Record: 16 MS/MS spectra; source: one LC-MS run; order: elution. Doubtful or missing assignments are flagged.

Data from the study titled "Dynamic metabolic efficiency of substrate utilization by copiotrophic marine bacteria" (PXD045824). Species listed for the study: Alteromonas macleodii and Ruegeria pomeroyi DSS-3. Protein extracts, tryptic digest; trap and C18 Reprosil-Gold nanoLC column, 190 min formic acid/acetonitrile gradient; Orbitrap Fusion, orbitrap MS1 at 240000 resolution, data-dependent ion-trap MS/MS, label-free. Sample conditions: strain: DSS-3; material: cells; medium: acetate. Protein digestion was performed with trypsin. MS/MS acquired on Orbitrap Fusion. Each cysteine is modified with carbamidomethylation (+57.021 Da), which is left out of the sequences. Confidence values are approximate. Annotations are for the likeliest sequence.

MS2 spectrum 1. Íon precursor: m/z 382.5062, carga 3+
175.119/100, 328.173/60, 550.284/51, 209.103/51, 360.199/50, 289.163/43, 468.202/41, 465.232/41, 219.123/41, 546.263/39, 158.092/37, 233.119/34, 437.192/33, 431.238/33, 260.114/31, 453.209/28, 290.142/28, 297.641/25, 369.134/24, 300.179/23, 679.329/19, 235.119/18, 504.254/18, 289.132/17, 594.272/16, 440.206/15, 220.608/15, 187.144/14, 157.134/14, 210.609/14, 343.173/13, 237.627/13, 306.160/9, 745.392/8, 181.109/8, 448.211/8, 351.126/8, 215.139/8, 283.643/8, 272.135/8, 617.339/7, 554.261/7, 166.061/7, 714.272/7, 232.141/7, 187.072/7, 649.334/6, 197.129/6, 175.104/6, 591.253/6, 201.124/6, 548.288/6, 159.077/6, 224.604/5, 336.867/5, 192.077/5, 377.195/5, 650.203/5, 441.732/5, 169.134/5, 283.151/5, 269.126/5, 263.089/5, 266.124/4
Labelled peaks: 175.119: y1 +R | 232.141: y2 +G | 289.163: y3 +G | 360.199: y4 +A | 431.238: y5 +A | 546.263: y6 +D | 209.103: b2 +HA | 369.134: b3 +C | 468.202: b4 +V | 714.272: b6 +MD | 158.092: y1-17 | 272.135: y3-17 | 343.173: y4-17 | 351.126: b3-18 | 181.109: a2 | 440.206: a4
Peptide call: HACVMDAAGGR picked at isotope +1
Match probability: 99%
Other candidates: none close
Calculated mass: 1143.4913 Da
Taxon: Ruegeria pomeroyi
Observed mass: 1144.497 Da (M+1 peak)

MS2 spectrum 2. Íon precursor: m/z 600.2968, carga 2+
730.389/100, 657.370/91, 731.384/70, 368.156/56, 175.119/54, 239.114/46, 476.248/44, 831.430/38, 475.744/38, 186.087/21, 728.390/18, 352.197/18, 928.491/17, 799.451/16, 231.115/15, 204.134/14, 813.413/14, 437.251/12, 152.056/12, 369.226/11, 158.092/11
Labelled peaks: 175.119: y1 +R | 369.226: y3 +PP | 730.389: y6 +PYT | 831.430: y7 +T | 368.156: b3 +TEH | 158.092: y1-17 | 352.197: y3-17 | 813.413: y7-18 | 475.744: y8-18^2+ | 239.114: internal HT | 476.248: y8-18^2+ 13C
Peptide call: TEHTPYTPPR picked at isotope +1
Match probability: 80%
Other candidates: none close
Observed mass: 1198.579 Da (M+1 peak)

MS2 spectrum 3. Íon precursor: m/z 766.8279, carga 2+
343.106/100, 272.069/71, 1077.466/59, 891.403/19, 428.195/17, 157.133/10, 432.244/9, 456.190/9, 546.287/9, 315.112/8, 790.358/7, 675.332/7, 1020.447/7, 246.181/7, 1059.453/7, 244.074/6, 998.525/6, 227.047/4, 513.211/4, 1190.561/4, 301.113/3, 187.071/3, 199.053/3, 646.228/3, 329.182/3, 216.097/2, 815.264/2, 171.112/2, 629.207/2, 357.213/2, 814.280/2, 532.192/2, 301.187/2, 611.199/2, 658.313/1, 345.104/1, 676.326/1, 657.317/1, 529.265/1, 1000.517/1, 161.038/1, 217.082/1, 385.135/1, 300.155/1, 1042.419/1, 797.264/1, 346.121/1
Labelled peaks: 246.181: y2 +VK | 432.244: y4 +GE | 546.287: y5 +N | 675.332: y6 +E | 790.358: y7 +D | 891.403: y8 +T | 1020.447: y9 +E | 1077.466: y10 +G | 1190.561: y11 +I | 272.069: b2 +CQ[Ammonia-loss] | 343.106: b3 +A | 456.190: b4 +I | 513.211: b5 +G | 357.213: y3-18 | 529.265: y5-17 | 657.317: y6-18 | 1059.453: y10-18 | 244.074: a2 | 315.112: a3 | 428.195: a4 | 171.112: internal IG | 187.071: internal GE | 217.082: internal TD | 300.155: internal IGE | 301.113: internal ENG | 346.121: internal ETD
Peptide call: CQ[Ammonia-loss]AIGETDENGEVK
Match probability: 75%
Other candidates: none close
Observed mass: 1531.641 Da

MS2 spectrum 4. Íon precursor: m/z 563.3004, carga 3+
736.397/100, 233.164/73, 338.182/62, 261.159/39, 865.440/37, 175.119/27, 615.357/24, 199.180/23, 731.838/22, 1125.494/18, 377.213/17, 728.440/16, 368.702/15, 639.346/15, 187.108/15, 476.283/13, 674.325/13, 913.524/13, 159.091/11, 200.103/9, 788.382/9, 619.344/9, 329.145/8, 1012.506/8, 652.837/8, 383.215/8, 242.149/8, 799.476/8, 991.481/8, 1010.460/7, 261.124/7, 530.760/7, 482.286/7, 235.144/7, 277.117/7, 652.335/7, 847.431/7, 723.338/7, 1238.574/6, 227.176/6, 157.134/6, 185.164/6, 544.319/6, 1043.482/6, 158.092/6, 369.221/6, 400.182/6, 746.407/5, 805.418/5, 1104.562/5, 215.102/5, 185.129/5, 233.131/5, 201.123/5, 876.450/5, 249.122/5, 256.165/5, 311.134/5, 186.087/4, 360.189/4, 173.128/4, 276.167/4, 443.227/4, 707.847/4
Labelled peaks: 175.119: y1 +R | 383.215: y3 +AH | 482.286: y4 +V | 619.344: y5 +H | 805.418: y6 +W | 876.450: y7 +A | 991.481: y8 +D | 1104.562: y9 +I | 652.335: y11^2+ +AQ | 256.165: b3 +AAL | 652.837: b12^2+ | 158.092: y1-17 | 233.131: y4-17^2+ | 788.382: y6-17 | 707.847: y12-17^2+ | 865.440: b9-17 | 159.091: imm(W)
Peptide call: AALQAQIDAWHVAHR picked at isotope +1
Match probability: 99%
Other candidates: none close
Calculated mass: 1685.8750 Da
Taxon: Ruegeria pomeroyi
Observed mass: 1686.879 Da (M+1 peak)

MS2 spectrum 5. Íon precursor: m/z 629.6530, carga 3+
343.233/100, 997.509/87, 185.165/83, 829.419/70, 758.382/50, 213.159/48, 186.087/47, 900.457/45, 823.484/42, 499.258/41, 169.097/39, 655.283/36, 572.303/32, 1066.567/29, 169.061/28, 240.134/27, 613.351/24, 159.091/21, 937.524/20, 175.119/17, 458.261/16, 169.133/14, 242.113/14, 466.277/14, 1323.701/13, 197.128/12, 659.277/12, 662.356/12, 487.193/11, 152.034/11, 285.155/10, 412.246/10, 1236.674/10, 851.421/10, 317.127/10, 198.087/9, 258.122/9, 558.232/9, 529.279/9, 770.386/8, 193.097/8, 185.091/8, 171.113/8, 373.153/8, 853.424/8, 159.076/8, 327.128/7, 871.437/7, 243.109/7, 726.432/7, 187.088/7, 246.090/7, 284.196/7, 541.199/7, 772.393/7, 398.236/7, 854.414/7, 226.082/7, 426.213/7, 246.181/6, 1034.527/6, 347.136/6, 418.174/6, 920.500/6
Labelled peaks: 246.181: y2 +VK | 343.233: y3 +P | 458.261: y4 +D | 572.303: y5 +N | 758.382: y6 +W | 829.419: y7 +A | 900.457: y8 +A | 997.509: y9 +P | 499.258: y9^2+ | 213.159: b2 +IV | 284.196: b3 +A | 398.236: b4 +N | 529.279: b5 +M | 770.386: b8-18 | 871.437: b9-18 | 185.165: a2 | 159.076: internal TG | 169.097: internal PA | 169.133: internal PV-28 | 171.113: internal VA | 186.087: internal AN | 197.128: internal PV | 240.134: internal PAA | 246.090: internal NM | 258.122: internal AW | 285.155: internal VAN | 317.127: internal ANM | 327.128: internal NDP | 347.136: internal NMT | 418.174: internal ANMT | 426.213: internal PAAW | 487.193: internal AWND | 655.283: internal PAAWND | 159.091: imm(W)
Peptide call: IVANMTGTTPAAWNDPVK picked at isotope +1
Match probability: 99%
Other candidates: none close
Calculated mass: 1884.9404 Da
Taxon: Ruegeria pomeroyi
Observed mass: 1885.937 Da (M+1 peak)

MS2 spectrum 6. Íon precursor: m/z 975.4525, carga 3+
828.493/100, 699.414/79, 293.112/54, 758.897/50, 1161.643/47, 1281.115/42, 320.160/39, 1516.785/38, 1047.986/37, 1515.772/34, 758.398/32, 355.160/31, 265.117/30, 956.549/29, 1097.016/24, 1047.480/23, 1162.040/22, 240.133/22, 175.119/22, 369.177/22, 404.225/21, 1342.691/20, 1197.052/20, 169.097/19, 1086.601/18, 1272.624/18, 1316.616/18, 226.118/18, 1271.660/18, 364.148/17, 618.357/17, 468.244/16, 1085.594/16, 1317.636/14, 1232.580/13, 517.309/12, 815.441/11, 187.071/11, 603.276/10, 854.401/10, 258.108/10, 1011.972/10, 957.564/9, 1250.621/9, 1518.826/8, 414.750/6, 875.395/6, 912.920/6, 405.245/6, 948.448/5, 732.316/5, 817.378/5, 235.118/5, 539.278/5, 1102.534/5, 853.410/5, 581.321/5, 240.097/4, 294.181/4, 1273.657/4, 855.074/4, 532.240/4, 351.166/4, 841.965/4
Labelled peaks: 175.119: y1 +R | 404.225: y4 +SAA | 517.309: y5 +L | 618.357: y6 +T | 828.493: y8 +PL | 414.750: y8^2+ | 956.549: y9 +Q | 1085.594: y10 +E | 1271.660: y12 +GE | 1342.691: y13 +A | 1011.972: y20^2+ | 1047.480: y21^2+ +A | 1097.016: y22^2+ +V | 1197.052: y24^2+ +AE | 1232.580: y25^2+ +A | 1281.115: y26^2+ +P | 854.401: y26^3+ | 1316.616: y27^2+ +A | 293.112: b2 +YE | 364.148: b3 +A | 532.240: b5 +PA | 603.276: b6 +A | 732.316: b7 +E | 265.117: a2 | 169.097: internal AP | 187.071: internal DA | 226.118: internal QP | 240.097: internal EQ-18 | 240.133: internal APA | 258.108: internal EQ | 355.160: internal EQP | 369.177: internal EAPA | 468.244: internal EQPL | 539.278: internal PAAEVA | 1047.986: y21^2+ 13C | 1086.601: y10 13C
Peptide call: YEAPAAEVAQADATGDAGEEQPLTLSAAR plus a sodium ion in place of a proton (+21.982 Da), site not determined
Match probability: 90%
Other candidates: none close
Taxon: Ruegeria pomeroyi
Observed mass: 2923.336 Da

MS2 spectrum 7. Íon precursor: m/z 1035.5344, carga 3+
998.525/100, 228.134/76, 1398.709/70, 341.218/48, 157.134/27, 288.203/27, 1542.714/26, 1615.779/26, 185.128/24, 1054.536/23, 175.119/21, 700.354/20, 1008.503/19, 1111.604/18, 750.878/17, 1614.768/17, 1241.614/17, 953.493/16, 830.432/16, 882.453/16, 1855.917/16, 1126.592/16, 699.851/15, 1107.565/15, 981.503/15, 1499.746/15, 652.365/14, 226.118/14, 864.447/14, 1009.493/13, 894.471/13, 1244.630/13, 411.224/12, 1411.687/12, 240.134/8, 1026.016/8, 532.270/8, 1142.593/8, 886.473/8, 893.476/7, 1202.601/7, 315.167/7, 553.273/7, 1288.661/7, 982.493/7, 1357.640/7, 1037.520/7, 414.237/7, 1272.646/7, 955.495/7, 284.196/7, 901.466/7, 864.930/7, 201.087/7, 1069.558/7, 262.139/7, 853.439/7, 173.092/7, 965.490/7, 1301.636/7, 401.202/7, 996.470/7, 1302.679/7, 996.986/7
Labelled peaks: 262.139: y2 +DK | 901.466: y8 | 998.525: y9 +P | 1111.604: y10 +I | 981.503: y17^2+ | 185.128: b2 +AL | 401.202: b4 +TD | 955.495: b9 | 315.167: y3-18 | 157.134: a2 | 414.237: internal VSNL | 553.273: internal PQQQA
Peptide call: ALTDQAQNLWHVSNLYHIPQQQALADK picked at isotope +2
Match probability: 70%
Other candidates: ALTDQAQNLWHVSN[Deamidated]LYHIPQQQALADK picked at isotope +1 (prob. 10%)
The 1 Da shift has two readings: isotope or deamidation.
Taxon: Ruegeria pomeroyi
Observed mass: 3103.581 Da (M+2 peak)

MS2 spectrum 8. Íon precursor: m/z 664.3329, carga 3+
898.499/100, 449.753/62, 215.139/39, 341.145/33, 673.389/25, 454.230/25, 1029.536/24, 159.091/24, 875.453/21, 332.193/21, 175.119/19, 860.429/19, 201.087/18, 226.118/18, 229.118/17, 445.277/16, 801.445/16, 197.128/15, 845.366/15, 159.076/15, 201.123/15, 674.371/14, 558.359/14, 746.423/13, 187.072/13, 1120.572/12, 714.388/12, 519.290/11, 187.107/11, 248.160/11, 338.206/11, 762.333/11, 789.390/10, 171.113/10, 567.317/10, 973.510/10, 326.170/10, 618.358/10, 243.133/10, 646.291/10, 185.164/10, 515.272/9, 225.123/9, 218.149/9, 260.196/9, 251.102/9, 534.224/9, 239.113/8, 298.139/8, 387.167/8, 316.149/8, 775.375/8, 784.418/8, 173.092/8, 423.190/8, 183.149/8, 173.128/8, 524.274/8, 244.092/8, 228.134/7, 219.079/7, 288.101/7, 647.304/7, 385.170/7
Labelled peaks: 218.149: y2 +AK | 332.193: y3 +N | 445.277: y4 +I | 558.359: y5 +L | 673.389: y6 +D | 801.445: y7 +Q | 898.499: y8 +P | 449.753: y8^2+ | 1029.536: y9 +M | 515.272: y9^2+ | 219.079: b2 +MS | 534.224: b5 +SVE | 647.304: b6 +I | 762.333: b7 +D | 201.123: y2-17 | 784.418: y7-17 | 288.101: b3-18 | 387.167: b4-18 | 845.366: b8-18 | 298.139: internal SVE-18 | 316.149: internal SVE | 341.145: internal PQD | 454.230: internal PQDL | 567.317: internal PQDLI
Peptide call: MSSVEIDTVMPQDLINAK
Match probability: 99%
Other candidates: none close
Calculated mass: 1989.9751 Da
Taxon: Ruegeria pomeroyi
Observed mass: 1989.977 Da

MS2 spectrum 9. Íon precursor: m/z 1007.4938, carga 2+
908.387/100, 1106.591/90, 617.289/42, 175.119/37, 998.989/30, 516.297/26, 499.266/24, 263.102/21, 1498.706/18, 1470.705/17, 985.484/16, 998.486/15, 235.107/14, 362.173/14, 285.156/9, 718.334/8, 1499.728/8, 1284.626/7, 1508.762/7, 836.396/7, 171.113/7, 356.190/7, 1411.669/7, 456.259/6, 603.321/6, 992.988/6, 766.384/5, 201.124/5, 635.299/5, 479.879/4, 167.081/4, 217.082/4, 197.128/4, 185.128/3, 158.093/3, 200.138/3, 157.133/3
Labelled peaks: 175.119: y1 +R | 516.297: y4 +PPF | 603.321: y5 +S | 766.384: y6 +Y | 1106.591: y10 | 171.113: b2 +GL | 285.156: b3 +N | 356.190: b4 +A | 908.387: b8 | 1411.669: b13 | 1498.706: b14 +S | 158.093: y1-17 | 499.266: y4-17 | 1470.705: a14 | 998.486: prec-18^2+ | 998.989: prec-17^2+
Peptide call: GLNAQWTDGGLLYSPPFR + a sodium ion in place of a proton (+21.982 Da) (site open)
Match probability: 40%
Other candidates: none close
Observed mass: 2012.973 Da

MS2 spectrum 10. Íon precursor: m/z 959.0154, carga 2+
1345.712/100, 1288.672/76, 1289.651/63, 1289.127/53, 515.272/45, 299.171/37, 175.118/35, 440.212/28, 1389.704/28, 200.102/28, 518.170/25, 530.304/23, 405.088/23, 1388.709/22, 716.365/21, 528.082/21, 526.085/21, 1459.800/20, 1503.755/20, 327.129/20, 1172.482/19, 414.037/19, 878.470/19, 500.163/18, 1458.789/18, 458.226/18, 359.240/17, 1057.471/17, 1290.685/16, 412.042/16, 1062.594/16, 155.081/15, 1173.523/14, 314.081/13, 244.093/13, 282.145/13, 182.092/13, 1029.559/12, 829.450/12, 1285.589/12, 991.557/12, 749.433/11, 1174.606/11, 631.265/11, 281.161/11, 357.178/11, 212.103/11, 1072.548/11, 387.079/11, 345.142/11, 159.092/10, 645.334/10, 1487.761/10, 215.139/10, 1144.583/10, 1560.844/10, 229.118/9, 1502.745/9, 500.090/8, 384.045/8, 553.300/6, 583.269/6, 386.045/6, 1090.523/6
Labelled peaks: 175.118: y1 +R | 359.240: y3 +AL | 749.433: y6 +NLY | 878.470: y7 +E | 991.557: y8 +L | 1062.594: y9 +A | 1288.672: y11 +PE | 1345.712: y12 +G | 1458.789: y13 +L | 229.118: b2 +ID | 357.178: b3 +Q | 458.226: b4 +T | 1174.606: y10-17 | 440.212: b4-18 | 553.300: b5-18 | 327.129: internal DQT-18 | 345.142: internal DQT | 1459.800: y13 13C
Peptide call: IDQTLGPEALENLYALR picked at isotope +1
Match probability: 99%
Other candidates: none close
Calculated mass: 1915.0051 Da
Taxon: Ruegeria pomeroyi
Observed mass: 1916.016 Da (M+1 peak)

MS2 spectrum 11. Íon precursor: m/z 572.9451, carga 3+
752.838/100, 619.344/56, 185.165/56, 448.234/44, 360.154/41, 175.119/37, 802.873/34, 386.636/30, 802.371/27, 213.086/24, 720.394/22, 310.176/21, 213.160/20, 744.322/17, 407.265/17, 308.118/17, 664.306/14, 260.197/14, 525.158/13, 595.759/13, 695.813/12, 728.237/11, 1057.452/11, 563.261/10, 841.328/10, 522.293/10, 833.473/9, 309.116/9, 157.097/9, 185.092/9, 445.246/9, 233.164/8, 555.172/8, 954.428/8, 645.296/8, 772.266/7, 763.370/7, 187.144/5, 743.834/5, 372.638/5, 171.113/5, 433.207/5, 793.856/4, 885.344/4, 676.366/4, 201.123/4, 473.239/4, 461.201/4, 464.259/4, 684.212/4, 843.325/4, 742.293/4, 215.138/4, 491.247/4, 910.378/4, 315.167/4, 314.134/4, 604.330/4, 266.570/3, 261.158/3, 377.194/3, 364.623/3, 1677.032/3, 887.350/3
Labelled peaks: 175.119: y1 +R | 377.194: y3 +MA | 448.234: y4 +A | 563.261: y5 +D | 664.306: y6 +T | 763.370: y7 +V | 595.759: y10^2+ +FE[Cation:Na]E | 645.296: y11^2+ +V | 695.813: y12^2+ +T | 752.838: y13^2+ +N | 802.371: y14^2+ +V | 213.160: b2 +IV | 743.834: y13-18^2+ | 744.322: y13-17^2+ | 793.856: y14-17^2+ | 310.176: b3-17 | 185.165: a2 | 201.123: internal TV | 315.167: internal VNT | 802.873: y14^2+ 13C
Peptide call: IVNTVFEEVTDAMAR and a sodium ion in place of a proton (+21.982 Da), position not fixed by the fragments
Match probability: 90%
Other candidates: none close
Taxon: Ruegeria pomeroyi
Observed mass: 1715.813 Da

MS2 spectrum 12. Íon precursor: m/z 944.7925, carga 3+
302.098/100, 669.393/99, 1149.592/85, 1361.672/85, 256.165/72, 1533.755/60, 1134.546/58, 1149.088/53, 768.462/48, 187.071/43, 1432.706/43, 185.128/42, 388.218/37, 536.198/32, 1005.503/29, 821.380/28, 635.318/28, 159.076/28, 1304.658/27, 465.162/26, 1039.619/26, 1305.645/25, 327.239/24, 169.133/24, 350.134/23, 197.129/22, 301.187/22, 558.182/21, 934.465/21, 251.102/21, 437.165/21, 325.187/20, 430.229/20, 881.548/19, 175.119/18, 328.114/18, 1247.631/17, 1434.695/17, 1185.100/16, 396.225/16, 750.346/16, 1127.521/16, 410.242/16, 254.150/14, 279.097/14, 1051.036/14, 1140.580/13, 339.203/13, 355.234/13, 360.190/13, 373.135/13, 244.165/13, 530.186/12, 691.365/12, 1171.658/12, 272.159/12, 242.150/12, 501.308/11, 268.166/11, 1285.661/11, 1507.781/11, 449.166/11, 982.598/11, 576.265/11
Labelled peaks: 244.165: y2 +PK | 301.187: y3 +G | 388.218: y4 +S | 501.308: y5 +I | 669.393: y7 +PA | 768.462: y8 +V | 881.548: y9 +I | 982.598: y10 +T | 1039.619: y11 +G | 1507.781: y15 | 1051.036: y20^2+ | 1149.088: y22^2+ +PV | 187.071: b2 +DA | 302.098: b3 +D | 465.162: b4 +Y | 536.198: b5 +A | 242.150: y5-18^2+ | 1140.580: y22-17^2+ | 159.076: a2 | 437.165: a4 | 254.150: internal GTI-18 | 268.166: internal APV | 272.159: internal GTI | 350.134: internal ADY | 360.190: internal PVY | 576.265: internal PVYTD | 1149.592: y22^2+ 13C
Peptide call: DADYAPVYTDTLSLDMGTIVPAISGPK and a sodium ion in place of a proton (+21.982 Da), position not fixed by the fragments
Match probability: 90%
Other candidates: none close
Taxon: Ruegeria pomeroyi
Observed mass: 2831.356 Da

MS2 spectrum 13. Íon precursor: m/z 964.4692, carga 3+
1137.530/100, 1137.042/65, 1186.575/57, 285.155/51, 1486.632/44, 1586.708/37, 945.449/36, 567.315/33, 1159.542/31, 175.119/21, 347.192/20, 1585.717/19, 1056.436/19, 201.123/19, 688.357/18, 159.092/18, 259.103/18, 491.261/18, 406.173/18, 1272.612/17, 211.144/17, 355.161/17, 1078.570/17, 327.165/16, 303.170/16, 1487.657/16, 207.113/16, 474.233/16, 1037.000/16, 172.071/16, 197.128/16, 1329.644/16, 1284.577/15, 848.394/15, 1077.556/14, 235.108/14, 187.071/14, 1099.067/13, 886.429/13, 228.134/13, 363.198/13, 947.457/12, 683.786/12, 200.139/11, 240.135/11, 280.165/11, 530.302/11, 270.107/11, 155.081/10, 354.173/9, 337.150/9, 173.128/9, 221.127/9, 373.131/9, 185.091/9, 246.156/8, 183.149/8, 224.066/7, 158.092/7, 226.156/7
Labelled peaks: 347.192: y3 +AEK | 1056.436: y8 | 1284.577: y10 +ID | 1486.632: y12 +TT | 1585.717: y13 +V | 1137.042: y20^2+ | 1186.575: y21^2+ +V | 235.108: b2 +FS | 406.173: b4 +NG | 1272.612: b23^2+ | 207.113: a2 | 259.103: internal SNG | 285.155: internal NGL | 1586.708: y13 13C
Peptide call: FSNGLVSDSTLALVTTIDRDYCDAEK picked at isotope +1
Match probability: 90%
Other candidates: none close
Calculated mass: 2889.3702 Da
Taxon: Ruegeria pomeroyi
Observed mass: 2890.386 Da (M+1 peak)

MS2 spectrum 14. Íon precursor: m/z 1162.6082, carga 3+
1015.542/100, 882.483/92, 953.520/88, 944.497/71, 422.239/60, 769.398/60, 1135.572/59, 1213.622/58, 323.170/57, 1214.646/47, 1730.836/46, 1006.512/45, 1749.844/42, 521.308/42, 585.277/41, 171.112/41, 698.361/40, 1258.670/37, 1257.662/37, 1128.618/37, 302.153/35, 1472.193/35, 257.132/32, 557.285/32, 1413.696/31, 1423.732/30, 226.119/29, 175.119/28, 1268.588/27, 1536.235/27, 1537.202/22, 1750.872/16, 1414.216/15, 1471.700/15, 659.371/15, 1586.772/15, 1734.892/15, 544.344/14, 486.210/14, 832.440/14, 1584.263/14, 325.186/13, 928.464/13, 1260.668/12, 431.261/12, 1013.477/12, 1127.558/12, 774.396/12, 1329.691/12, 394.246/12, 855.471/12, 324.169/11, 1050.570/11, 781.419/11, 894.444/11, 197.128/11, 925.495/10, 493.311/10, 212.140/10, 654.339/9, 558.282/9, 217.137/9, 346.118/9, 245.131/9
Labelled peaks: 431.261: y4 | 544.344: y5 +L | 659.371: y6 +D | 774.396: y7 +D | 944.497: y9 +GL | 1015.542: y10 +A | 1128.618: y11 +I | 1257.662: y12 +E | 1749.844: y16 | 1135.572: y21^2+ | 486.210: b4 | 585.277: b5 +V | 698.361: b6 +L | 769.398: b7 +A | 882.483: b8 +I | 953.520: b9 +A | 1050.570: b10 +P | 1213.622: b11 +Y | 557.285: a5 | 171.112: internal GL | 226.119: internal PQ | 323.170: internal PPQ | 325.186: internal PQV | 346.118: internal CNA | 422.239: internal PPQV | 521.308: internal PPQVV | 1258.670: y12 13C
Peptide call: FNSHVLAIAPYPPQVVFCNAEIAGLDDLNGLK picked at isotope +3
Match probability: 90%
Other candidates: none close
Calculated mass: 3481.7704 Da
Taxon: Ruegeria pomeroyi
Observed mass: 3484.803 Da (M+3 peak)

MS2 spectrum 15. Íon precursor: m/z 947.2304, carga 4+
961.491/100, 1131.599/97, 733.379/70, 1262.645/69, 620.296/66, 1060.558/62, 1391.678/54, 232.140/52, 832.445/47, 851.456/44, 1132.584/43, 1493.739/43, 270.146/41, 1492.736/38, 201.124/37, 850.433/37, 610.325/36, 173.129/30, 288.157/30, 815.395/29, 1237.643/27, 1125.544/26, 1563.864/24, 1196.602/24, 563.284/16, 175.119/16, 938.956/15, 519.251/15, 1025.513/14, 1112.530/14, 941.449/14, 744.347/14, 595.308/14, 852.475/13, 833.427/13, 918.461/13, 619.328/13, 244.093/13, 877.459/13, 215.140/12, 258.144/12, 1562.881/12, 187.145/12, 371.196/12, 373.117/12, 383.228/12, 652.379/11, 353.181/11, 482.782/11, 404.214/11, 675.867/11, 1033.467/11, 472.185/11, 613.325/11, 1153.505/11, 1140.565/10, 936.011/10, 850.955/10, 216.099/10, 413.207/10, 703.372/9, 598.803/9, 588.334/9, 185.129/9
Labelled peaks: 404.214: y3 +EQK | 588.334: y5 +AL | 703.372: y6 +D | 850.433: y7 +F | 652.379: b6 | 482.782: b9^2+ +AQL | 1237.643: b12 +GSE | 619.328: b12^2+ | 675.867: b13^2+ +I | 1562.881: b15 +VL | 258.144: y2-17 | 610.325: b12-18^2+
Peptide call: RVDPLAAQLGSEIVLPCDVGDEASIDTLFDALEQK picked at isotope +1
Match probability: 90%
Other candidates: none close
Calculated mass: 3783.8877 Da
Taxon: Ruegeria pomeroyi
Observed mass: 3784.892 Da (M+1 peak)

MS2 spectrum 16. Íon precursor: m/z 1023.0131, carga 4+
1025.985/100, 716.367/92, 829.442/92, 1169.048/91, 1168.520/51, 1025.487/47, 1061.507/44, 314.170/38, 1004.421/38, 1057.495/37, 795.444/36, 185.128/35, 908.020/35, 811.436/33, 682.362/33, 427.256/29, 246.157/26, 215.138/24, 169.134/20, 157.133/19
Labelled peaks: 1057.495: y10 | 1025.487: y20^2+ | 185.128: b2 +LA | 314.170: b3 +E | 427.256: b4 +L | 716.367: b7 +TGM | 829.442: b8 +L | 811.436: b8-18 | 157.133: a2 | 215.138: internal LT | 1025.985: y20^2+ 13C
Peptide call: LAELTGMLPVTIEAAEISQAFATGVADSMISSGSTGYDRK picked at isotope +1
Match probability: 55%
Other candidates: none close
Observed mass: 4088.023 Da (M+1 peak)